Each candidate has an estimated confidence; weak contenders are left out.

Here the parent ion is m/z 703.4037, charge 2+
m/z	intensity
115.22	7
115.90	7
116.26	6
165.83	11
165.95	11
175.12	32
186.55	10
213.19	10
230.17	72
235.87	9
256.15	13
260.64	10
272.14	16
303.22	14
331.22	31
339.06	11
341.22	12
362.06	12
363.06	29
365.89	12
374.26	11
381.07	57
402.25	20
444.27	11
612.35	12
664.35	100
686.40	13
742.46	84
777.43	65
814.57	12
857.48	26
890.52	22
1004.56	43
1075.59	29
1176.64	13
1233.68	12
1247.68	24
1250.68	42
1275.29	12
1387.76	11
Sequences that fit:
#1 [TMT6plex]-TAFDLLNLNR (high, 99%)
Precursor error: +0.0 ppm; Bond coverage: 7 of 9; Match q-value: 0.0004; Source protein: Integrator complex subunit 6 (INTS6, A0A8C0NZG9); Species: Canis lupus; Observed mass: 1404.793 Da; Stretches of unproven order: A2-F3, L8-N9
Peak labels:
y1	175.12
tag ion	230.17
y2-NH3	272.14
a1	303.22
b1	331.22
internal LLN	341.22
a2	374.26
y5-NH3	612.35
b4	664.35
y6	742.46
b5	777.43
y7	857.48
b6	890.52
b7	1004.56
y9	1075.59

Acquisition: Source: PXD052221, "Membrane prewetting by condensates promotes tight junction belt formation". Sampled organism(s): Canis lupus familiaris. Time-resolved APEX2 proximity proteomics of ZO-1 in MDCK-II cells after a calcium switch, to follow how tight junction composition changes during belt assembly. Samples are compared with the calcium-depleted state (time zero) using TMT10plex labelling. Experimental condition: strain: MDCK-II. The proteins had been digested by trypsin. The experiment used Orbitrap Fusion Lumos as its mass spectrometer.